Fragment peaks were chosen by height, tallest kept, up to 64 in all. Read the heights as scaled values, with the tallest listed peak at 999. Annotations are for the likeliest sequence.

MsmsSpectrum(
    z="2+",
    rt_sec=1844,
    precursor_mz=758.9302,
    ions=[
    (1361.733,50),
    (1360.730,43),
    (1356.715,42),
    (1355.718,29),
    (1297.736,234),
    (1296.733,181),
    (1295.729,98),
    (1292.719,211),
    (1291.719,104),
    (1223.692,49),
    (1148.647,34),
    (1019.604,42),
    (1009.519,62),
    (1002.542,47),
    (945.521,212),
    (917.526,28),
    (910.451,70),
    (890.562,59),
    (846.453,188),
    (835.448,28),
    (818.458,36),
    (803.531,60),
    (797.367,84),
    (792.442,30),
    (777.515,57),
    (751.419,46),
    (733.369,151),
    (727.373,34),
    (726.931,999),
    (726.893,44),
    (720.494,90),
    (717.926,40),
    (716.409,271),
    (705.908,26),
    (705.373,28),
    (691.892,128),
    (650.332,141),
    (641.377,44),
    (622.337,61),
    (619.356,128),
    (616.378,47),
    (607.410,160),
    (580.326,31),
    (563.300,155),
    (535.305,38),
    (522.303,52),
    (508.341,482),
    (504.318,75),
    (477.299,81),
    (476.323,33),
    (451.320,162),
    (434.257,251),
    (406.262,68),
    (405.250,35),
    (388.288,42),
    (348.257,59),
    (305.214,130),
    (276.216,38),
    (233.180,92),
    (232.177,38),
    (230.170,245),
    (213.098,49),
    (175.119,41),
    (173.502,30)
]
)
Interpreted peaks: y1 +K(tmtpro) 451.320 | y2 +G 508.341 | y3 +V 607.410 | y4 +L 720.494 | b1 +(tmtpro)-E 434.257 | b2 +E 563.300 | b3 +S 650.332 | b4 +M(ox) 797.367 | b5 +L 910.451 | b6 +V 1009.519 | y5-CH4SO 803.531 | y6-CH4SO 890.562 | y7-CH4SO 1019.604 | b4-CH4SO 733.369 | b5-CH4SO 846.453 | b6-CH4SO 945.521 | b7-CH4SO 1002.542 | a1 406.262 | a2 535.305 | a3 622.337 | prec-CH4SO++ 726.931 | tag ion 305.214
Top hit: (tmtpro)-EESM(ox)LVGK(tmtpro)
Match confidence: confident
Formula: C53[13C]14H115N11[15N]4O21S
Precursor error: -0.3 ppm
Explained intensity: 55%
Bond coverage: 7 of 7
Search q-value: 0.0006
From protein: G protein-regulated inducer of neurite outgrowth 1 (Gprin1, A0A8I6AJM0)
Residues: 124-131
Taxon: Rattus norvegicus
Residues the ladder does not order: none

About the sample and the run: Sample from Rattus norvegicus. Sample details: material: whole brain. Protease for the digest: trypsin. How were the spectra acquired? On Orbitrap Fusion, using HCD.